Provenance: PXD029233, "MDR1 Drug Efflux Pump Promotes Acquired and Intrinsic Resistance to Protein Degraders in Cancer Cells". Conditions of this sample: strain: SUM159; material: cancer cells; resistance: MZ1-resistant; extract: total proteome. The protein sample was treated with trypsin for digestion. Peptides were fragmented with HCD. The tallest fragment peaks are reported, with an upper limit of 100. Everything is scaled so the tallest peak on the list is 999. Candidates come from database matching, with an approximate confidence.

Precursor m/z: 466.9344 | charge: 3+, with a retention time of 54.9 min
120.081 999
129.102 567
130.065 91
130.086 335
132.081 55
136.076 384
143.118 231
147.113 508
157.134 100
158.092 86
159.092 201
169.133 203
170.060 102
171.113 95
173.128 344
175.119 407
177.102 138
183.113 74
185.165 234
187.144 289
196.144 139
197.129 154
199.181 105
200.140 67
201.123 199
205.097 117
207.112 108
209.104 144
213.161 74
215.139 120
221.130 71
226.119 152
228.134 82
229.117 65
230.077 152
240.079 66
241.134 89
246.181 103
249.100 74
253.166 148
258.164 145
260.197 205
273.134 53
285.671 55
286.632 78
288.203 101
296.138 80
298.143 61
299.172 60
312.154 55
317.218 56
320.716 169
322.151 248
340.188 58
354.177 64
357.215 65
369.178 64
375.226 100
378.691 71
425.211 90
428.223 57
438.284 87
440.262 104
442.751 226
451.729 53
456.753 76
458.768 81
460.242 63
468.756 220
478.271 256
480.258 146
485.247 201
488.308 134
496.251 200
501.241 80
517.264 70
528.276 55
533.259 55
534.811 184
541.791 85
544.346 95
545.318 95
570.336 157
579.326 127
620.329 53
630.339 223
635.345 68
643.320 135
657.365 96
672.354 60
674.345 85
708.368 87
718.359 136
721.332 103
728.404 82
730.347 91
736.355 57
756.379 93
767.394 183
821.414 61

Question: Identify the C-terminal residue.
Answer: It is lysine (K).

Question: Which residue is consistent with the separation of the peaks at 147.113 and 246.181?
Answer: The difference is 99.068, which corresponds to valine (V), residue mass 99.068.

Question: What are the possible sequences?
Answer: AHRYDLVNLAVK - 99%

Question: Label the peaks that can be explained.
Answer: y1-18 (129.102), y1-17 (130.086), Imm-Y (136.076), y1 (147.113), b2 (209.104), y2 (246.181), y3 (317.218), b5(2+) (322.151), b6(2+) (378.691), b7(2+) (428.223), b8(2+) (485.247), b9(2+) (541.791), y5 (544.346), b6 (756.379)
Probably co-isolated: RPPEVFEQEIR, 3+, precursor 467.25. Ions: y1 (175.119), y2 (288.203), b4 (480.258), b5 (579.326), y5 (674.345), y6 (821.414)